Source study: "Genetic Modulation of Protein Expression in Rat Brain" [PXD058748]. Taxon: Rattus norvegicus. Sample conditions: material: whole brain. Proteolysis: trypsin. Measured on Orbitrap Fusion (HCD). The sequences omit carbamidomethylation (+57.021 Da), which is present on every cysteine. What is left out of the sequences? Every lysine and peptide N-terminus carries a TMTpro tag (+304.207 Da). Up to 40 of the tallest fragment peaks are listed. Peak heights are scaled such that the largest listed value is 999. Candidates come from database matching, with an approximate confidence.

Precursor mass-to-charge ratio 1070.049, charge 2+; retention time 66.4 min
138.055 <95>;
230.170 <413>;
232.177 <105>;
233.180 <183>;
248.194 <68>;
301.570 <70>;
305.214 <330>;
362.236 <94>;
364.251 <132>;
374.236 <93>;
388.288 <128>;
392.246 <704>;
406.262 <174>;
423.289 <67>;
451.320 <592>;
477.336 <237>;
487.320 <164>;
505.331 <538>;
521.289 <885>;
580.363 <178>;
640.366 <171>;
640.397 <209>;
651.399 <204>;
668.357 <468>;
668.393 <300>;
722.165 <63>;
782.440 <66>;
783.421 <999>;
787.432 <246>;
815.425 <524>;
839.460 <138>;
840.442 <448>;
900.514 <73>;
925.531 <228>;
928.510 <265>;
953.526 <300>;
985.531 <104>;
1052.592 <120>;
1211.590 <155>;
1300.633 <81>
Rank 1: TDFFIGGEEGMAEK, 0.99
Modified residues: only the fixed ones
Formula: C83[13C]14H149N17[15N]4O30S
Monoisotopic mass: 2138.0851 Da
Intensity explained: 45%
Cleavages seen: 11 of 13
Protein's organism: Rattus norvegicus
Observed mass: 2138.083 Da
Order not shown by the fragments: G7-E9
Annotation:
  305.214 cleaved tag
  406.262 b1
  451.320 y1
  521.289 b2
  580.363 y2
  640.366 a3
  651.399 y3
  668.357 b3
  782.440 y4
  787.432 a4
  815.425 b4
  839.460 y5
  900.514 a5
  928.510 b5
  985.531 b6
  1211.590 y9
  1300.633 b9